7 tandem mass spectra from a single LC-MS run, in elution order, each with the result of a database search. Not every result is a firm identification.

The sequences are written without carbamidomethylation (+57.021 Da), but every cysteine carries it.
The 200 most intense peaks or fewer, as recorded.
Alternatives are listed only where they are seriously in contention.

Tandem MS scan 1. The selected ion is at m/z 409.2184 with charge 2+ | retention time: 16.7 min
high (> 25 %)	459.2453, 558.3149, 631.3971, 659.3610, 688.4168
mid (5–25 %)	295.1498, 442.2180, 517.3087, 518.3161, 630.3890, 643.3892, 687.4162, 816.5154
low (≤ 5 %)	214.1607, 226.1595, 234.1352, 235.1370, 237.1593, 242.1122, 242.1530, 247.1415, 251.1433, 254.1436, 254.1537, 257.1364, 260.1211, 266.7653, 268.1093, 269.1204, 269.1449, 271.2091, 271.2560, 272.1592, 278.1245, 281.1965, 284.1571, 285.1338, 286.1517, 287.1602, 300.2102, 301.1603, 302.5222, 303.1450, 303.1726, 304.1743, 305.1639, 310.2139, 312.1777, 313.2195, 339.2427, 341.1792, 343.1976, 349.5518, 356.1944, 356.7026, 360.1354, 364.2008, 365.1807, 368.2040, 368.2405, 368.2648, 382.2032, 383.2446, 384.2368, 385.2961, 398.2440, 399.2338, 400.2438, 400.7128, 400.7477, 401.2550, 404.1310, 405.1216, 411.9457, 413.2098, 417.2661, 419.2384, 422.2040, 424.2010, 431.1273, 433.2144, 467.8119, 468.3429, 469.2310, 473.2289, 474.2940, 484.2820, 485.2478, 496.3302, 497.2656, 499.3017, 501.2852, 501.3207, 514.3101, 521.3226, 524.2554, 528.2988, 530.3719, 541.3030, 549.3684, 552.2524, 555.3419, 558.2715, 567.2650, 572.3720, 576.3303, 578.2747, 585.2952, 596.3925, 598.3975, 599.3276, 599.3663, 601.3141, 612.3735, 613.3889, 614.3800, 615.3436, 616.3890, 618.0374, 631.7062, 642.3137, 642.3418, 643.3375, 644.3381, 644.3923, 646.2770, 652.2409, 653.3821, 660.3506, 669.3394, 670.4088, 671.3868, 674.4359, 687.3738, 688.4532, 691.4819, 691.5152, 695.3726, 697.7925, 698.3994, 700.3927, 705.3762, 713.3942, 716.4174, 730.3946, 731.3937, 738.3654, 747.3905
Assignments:
  312.1777 y_2
  459.2453 y_3
  558.3149 y_4
  659.3610 y_5
  730.3946 y_6
  260.1211 b_3
  295.1498 y_2-17
  442.2180 y_3-17
  642.3418 y_5-17
  356.7026 y_6-18^2
  242.1122 b_3-18
  341.1792 b_4-18
  272.1592 int ATV
  485.2478 int TVFH
  731.3937 y_6 13C
Proposed sequence: SATVFHR
Conf.: 98%
Calculated mass: 816.4242 Da
Mass error: -2.4 ppm
From protein: Vitamin B12 receptor (CCNA_01826, A0A0H3C7I0)
Taxon: Caulobacter vibrioides
Termini: one end was not made by the enzyme
Residues the ladder does not order: H6-R7

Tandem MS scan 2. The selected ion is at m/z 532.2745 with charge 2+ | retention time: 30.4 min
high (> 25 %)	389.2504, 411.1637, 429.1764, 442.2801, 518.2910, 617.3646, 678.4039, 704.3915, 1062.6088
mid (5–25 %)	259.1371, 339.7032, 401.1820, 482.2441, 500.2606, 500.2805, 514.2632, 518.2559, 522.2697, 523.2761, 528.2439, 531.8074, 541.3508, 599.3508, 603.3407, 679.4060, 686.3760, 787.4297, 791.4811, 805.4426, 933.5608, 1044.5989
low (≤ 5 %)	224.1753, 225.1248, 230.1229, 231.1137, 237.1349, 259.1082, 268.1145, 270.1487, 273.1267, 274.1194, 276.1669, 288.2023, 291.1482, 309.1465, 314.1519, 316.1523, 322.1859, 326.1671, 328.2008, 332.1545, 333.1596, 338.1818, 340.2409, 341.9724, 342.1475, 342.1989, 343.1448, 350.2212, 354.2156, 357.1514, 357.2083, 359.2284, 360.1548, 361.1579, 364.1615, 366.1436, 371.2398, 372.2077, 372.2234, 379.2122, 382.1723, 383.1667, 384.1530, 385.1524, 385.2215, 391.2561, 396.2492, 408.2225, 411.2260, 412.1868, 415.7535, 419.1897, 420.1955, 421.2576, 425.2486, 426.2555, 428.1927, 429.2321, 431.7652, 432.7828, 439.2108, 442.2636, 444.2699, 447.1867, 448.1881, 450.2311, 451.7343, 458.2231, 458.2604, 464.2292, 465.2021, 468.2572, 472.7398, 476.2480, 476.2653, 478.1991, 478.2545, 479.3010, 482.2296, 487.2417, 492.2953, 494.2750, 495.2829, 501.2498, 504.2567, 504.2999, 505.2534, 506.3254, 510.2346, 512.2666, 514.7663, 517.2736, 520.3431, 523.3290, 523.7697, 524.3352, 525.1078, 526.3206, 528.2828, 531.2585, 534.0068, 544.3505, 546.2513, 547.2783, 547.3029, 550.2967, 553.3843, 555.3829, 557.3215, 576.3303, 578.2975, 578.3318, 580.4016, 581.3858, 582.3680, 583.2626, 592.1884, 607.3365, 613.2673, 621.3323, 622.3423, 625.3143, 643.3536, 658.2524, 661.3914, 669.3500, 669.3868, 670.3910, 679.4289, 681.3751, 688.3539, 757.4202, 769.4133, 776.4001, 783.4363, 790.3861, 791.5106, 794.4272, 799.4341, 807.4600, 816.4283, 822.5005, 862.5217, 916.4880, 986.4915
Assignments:
  276.1669 y_2
  389.2504 y_3
  518.2910 y_4
  617.3646 y_5
  704.3915 y_6
  805.4426 y_7
  259.1082 b_2
  360.1548 b_3
  447.1867 b_4
  546.2513 b_5
  259.1371 y_2-17
  371.2398 y_3-18
  372.2234 y_3-17
  500.2805 y_4-18
  599.3508 y_5-18
  686.3760 y_6-18
  787.4297 y_7-18
  342.1475 b_3-18
  429.1764 b_4-18
  528.2439 b_5-18
  231.1137 a_2
  332.1545 a_3
  419.1897 a_4
  523.2761 prec-18^2
  523.7697 prec-17^2
  316.1523 int SVE
  342.1989 int VEL
  429.2321 int SVEL
  420.1955 a_4 13C
Proposed sequence: [-18.0106]-EFTSVELTR
Conf.: 75%
Other possibilities: anything else (25%)

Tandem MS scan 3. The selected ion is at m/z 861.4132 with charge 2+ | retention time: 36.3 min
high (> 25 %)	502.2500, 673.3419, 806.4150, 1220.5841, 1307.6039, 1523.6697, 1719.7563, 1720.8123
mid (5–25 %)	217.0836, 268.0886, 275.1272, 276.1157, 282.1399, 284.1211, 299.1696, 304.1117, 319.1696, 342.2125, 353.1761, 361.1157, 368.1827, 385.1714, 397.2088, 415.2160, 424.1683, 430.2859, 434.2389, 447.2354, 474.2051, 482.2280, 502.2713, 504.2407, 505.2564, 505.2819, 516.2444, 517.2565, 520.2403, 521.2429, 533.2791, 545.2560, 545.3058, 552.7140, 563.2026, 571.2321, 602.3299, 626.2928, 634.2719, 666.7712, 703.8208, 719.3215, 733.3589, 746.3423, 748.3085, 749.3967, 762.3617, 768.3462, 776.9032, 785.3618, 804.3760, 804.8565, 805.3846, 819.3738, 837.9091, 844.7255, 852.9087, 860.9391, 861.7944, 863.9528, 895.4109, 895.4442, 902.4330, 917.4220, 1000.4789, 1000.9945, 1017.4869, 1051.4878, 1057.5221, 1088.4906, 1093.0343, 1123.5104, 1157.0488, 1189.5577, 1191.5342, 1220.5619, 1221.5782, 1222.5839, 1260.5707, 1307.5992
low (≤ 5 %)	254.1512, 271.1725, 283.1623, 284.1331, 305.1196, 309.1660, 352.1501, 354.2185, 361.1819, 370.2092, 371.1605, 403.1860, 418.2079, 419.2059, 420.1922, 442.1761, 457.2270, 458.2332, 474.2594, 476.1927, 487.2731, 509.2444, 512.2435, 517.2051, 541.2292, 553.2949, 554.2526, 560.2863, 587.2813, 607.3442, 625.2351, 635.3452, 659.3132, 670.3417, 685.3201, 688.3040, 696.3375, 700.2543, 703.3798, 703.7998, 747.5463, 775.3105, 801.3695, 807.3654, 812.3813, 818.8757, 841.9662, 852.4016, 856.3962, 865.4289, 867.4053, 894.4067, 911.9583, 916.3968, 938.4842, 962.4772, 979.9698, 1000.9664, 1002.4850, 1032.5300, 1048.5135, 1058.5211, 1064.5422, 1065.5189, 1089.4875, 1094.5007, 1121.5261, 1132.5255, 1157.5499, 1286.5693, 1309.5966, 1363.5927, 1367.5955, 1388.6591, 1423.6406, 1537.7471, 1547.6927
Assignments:
  545.3058 y_5
  602.3299 y_6
  749.3967 y_7
  806.4150 y_8
  1123.5104 y_11
  1220.5619 y_12
  1307.6039 y_13
  1523.6697 y_15
  415.2160 b_4
  502.2500 b_5
  670.3417 b_7
  785.3618 b_8
  916.3968 b_9
  1363.5927 b_14
  1547.6927 b_16
  271.1725 y_2-17
  342.2125 y_3-17
  397.2088 b_4-18
  852.4016 prec-18^2
  852.9087 prec-17^2
  284.1211 int PAD
  304.1117 int SES
  385.1714 int ESPA
Proposed sequence: VVSESPADMGFGDAAIR
Conf.: 99%
Calculated mass: 1720.8090 Da
Mass error: +1.6 ppm
From protein: TonB1 protein (tonB1, A0A0H3C912)
Taxon: Caulobacter vibrioides
Termini: one end was not made by the enzyme
Residues the ladder does not order: S3-E4, D13-A14, A15-I16

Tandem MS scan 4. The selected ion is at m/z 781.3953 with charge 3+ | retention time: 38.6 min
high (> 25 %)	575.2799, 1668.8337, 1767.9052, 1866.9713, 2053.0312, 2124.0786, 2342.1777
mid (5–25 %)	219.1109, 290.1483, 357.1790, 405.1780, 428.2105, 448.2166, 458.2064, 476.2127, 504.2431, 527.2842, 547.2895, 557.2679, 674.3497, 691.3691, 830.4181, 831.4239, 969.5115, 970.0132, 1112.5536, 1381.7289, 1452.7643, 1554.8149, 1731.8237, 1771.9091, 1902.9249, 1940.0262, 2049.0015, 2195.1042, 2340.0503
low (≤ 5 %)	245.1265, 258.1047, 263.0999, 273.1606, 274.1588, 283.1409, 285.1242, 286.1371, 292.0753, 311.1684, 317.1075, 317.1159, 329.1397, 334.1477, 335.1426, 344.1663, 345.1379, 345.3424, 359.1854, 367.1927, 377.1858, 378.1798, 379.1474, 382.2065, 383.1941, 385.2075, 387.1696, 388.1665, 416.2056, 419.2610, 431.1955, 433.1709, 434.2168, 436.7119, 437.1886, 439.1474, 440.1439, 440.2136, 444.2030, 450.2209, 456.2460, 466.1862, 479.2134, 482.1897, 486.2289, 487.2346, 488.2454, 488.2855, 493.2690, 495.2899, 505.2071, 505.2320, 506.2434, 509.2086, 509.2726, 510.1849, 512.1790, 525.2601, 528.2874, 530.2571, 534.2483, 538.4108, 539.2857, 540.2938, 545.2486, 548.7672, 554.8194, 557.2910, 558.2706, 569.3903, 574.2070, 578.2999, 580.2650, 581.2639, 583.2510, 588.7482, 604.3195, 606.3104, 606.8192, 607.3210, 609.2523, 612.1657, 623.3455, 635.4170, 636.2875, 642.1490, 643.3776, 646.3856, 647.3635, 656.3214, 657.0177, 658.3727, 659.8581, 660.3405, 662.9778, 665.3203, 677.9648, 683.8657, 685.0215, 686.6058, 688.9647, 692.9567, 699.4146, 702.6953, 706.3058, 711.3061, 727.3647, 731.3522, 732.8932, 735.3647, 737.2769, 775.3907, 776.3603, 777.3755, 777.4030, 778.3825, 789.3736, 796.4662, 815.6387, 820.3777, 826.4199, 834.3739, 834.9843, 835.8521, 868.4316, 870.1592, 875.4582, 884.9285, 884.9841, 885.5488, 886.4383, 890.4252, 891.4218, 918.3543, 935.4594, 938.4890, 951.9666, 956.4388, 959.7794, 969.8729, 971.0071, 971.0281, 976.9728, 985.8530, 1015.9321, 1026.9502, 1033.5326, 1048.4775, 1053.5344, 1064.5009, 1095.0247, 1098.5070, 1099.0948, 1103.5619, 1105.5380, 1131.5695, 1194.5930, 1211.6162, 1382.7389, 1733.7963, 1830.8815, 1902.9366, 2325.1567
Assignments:
  434.2168 y_3
  274.1588 y_4^2
  367.1927 y_6^2
  830.4181 y_7
  1112.5536 y_10
  1211.6162 y_11
  606.3104 y_11^2
  1381.7289 y_13
  691.3691 y_13^2
  1452.7643 y_14
  777.4030 y_15^2
  1668.8337 y_16
  1767.9052 y_17
  1866.9713 y_18
  969.5115 y_19^2
  2053.0312 y_20
  685.0215 y_20^3
  2124.0786 y_21
  2195.1042 y_22
  219.1109 b_2
  290.1483 b_3
  405.1780 b_4
  476.2127 b_5
  575.2799 b_6
  674.3497 b_7
  789.3736 b_8
  890.4252 b_9
  1131.5695 b_12
  416.2056 y_3-18
  1194.5930 y_11-17
  826.4199 y_16-17^2
  875.4582 y_17-18^2
  1053.5344 y_21-18^2
  387.1696 b_4-18
  458.2064 b_5-18
  557.2679 b_6-18
  448.2166 a_5
  547.2895 a_6
  775.3907 prec-18^3
  2342.1777 prec
  283.1409 int N[-17.0265]GK
  286.1371 int DAV
  345.1379 int DTAG
  357.1790 int ADAV
  382.2065 int VN[-17.0265]GK
  385.2075 int DAVV
  558.2706 b_6-18 13C
  831.4239 y_7 13C
  891.4218 b_9 13C
  970.0132 y_19^2 13C
  1382.7389 y_13 13C
Proposed sequence: FAADAVVDTAGIVN[-17.0265]GKPGEIVCR
Conf.: 70%
Other possibilities: anything else (30%)

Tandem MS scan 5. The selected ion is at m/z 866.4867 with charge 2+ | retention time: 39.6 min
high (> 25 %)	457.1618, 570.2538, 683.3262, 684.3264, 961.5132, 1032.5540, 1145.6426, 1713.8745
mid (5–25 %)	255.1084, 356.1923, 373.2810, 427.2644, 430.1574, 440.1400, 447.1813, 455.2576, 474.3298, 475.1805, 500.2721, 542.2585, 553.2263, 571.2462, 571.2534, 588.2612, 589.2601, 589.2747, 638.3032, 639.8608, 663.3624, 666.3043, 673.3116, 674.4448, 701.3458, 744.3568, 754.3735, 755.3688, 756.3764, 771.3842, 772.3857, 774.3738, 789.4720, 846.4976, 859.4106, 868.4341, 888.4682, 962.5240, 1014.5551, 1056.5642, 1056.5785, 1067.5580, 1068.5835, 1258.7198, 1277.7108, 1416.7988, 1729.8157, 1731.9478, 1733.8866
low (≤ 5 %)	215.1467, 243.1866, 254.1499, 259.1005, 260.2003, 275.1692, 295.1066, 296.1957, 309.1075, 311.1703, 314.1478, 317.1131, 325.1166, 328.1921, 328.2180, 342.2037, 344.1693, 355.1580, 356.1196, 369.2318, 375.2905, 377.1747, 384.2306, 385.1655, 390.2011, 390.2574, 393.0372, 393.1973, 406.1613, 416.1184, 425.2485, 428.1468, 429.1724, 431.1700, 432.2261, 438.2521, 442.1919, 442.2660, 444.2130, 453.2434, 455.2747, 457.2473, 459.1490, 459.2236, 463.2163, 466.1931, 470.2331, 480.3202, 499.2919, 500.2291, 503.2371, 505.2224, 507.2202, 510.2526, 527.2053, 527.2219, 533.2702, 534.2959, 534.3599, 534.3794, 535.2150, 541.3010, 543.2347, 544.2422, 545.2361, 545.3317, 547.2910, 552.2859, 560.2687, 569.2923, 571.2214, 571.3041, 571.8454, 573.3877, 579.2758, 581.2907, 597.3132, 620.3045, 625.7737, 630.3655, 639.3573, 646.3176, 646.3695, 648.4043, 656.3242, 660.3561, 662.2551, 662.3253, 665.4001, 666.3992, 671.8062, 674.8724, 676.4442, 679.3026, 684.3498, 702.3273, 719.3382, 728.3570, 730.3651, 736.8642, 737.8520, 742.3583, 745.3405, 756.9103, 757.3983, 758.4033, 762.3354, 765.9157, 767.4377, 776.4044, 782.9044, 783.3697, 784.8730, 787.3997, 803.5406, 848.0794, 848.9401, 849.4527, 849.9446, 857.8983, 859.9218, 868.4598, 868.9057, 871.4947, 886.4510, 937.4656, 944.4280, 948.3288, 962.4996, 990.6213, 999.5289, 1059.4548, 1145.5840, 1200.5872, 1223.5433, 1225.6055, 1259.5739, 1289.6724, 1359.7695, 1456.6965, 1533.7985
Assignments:
  275.1692 y_2
  390.2011 y_3
  505.2224 y_4
  673.3116 y_6
  744.3568 y_7
  1067.5580 y_10
  534.2959 y_10^2
  1277.7108 y_12
  639.3573 y_12^2
  674.8724 y_13^2
  1533.7985 y_16
  384.2306 b_5
  455.2576 b_6
  665.4001 b_8
  630.3655 y_12-18^2
  758.4033 y_16-18^2
  427.2644 a_6
  1731.9478 prec
Proposed sequence: VVAGGAPLPLIAPAN[+0.9840]DQK
Conf.: 35%
Other possibilities: VVAGGAPLPLIAPANDQ[+0.9840]K (10%); anything else (55%)
The doubt is over which residue is modified.

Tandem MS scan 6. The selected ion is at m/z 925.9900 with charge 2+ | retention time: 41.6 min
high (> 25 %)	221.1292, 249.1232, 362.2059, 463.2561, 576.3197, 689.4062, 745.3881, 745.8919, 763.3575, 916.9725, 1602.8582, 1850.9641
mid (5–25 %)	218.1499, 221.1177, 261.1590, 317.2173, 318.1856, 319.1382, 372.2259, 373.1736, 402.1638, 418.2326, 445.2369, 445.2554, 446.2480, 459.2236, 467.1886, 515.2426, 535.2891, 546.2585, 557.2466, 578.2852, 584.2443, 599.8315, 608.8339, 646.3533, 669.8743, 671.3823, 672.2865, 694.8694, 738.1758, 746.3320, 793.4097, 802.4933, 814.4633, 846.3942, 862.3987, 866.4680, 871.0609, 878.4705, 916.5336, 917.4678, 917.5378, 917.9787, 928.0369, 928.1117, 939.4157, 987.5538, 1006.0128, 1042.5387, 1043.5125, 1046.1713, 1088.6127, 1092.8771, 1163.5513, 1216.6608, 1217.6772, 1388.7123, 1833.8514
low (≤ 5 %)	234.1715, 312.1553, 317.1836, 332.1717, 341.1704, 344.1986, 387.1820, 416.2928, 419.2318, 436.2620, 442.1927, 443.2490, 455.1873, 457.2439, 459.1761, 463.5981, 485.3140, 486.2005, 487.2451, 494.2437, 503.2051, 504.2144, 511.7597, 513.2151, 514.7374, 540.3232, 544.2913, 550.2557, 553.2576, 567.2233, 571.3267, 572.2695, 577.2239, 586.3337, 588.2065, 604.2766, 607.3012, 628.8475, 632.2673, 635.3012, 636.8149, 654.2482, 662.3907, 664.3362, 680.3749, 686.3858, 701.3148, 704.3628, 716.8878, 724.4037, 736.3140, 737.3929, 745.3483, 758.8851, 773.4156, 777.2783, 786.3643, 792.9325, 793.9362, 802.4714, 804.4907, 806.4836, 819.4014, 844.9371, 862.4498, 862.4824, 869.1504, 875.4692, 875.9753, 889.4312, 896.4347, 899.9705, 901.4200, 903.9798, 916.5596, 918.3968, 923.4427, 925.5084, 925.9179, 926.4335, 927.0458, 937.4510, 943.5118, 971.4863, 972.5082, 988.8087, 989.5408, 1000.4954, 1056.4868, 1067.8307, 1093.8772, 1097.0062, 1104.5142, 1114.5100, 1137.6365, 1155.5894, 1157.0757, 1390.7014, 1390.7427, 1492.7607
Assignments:
  218.1499 y_2
  317.2173 y_3
  416.2928 y_4
  576.3197 y_5
  689.4062 y_6
  802.4933 y_7
  916.5336 y_8
  987.5538 y_9
  1088.6127 y_10
  1216.6608 y_11
  608.8339 y_11^2
  1388.7123 y_13
  694.8694 y_13^2
  745.3881 y_14^2
  1602.8582 y_15
  875.4692 y_16^2
  249.1232 b_2
  362.2059 b_3
  463.2561 b_4
  578.2852 b_5
  635.3012 b_6
  763.3575 b_7
  599.8315 y_11-18^2
  628.8475 y_12-17^2
  792.9325 y_15-18^2
  793.4097 y_15-17^2
  866.4680 y_16-18^2
  344.1986 b_3-18
  445.2369 b_4-18
  745.3483 b_7-18
  746.3320 b_7-17
  846.3942 b_8-18
  221.1292 a_2
  916.9725 prec-18^2
  1850.9641 prec
  261.1590 int FI
  402.1638 int TN[+0.9840]GQ
  745.8919 y_14^2 13C
  875.9753 y_16^2 13C
  917.4678 prec-18^2 13C
Proposed sequence: TFITN[+0.9840]GQTANLICVVAK
Conf.: 99%
Calculated mass: 1849.9608 Da
Mass error: +2.5 ppm
From protein: Acyl-[acyl-carrier-protein] dehydrogenase MbtN (CCNA_00077, A0A0H3C2N9)
Taxon: Caulobacter vibrioides
Residues the ladder does not order: A16-K17

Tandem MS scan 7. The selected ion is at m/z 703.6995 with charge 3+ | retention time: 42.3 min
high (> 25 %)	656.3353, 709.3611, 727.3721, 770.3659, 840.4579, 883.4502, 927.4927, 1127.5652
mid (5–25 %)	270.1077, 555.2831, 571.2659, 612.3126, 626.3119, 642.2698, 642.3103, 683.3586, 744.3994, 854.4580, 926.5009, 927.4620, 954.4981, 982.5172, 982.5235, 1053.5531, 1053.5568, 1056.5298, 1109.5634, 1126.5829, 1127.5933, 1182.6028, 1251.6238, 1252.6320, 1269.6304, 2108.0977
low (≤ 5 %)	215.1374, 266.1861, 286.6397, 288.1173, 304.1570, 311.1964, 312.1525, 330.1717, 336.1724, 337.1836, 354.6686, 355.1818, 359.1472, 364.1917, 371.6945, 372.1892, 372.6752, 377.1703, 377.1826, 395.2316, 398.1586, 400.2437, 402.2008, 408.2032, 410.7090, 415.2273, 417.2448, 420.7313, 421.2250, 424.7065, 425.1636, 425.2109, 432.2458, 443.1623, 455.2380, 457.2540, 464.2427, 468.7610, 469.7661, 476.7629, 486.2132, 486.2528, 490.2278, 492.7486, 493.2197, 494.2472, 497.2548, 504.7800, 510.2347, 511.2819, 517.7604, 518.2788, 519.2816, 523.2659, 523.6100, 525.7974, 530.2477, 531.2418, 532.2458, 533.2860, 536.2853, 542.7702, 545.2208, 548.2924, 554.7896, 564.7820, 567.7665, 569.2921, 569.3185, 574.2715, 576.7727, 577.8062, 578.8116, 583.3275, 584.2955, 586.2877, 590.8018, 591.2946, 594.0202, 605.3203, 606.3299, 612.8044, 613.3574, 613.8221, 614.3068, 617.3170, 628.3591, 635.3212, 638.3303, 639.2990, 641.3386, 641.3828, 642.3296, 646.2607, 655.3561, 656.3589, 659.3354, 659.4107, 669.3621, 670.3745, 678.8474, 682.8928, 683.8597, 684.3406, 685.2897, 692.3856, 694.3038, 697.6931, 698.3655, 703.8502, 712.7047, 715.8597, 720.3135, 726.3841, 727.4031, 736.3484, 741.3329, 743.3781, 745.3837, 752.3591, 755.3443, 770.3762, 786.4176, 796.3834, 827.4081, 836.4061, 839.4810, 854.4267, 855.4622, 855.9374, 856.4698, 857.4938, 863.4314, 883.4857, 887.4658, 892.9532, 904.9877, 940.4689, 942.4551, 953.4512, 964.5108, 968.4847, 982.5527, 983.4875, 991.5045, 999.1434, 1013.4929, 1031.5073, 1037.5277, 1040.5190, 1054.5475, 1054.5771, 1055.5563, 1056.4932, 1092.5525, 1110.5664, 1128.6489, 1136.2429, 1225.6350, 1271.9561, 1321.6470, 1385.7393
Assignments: none
Proposed sequence: none found

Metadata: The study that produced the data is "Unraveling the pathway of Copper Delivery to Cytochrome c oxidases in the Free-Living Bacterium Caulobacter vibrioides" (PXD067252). The specimen is from Caulobacter vibrioides NA1000. The sample: strain: NA1000; material: whole cells. Protease: trypsin. The instrument was timsTOF Pro.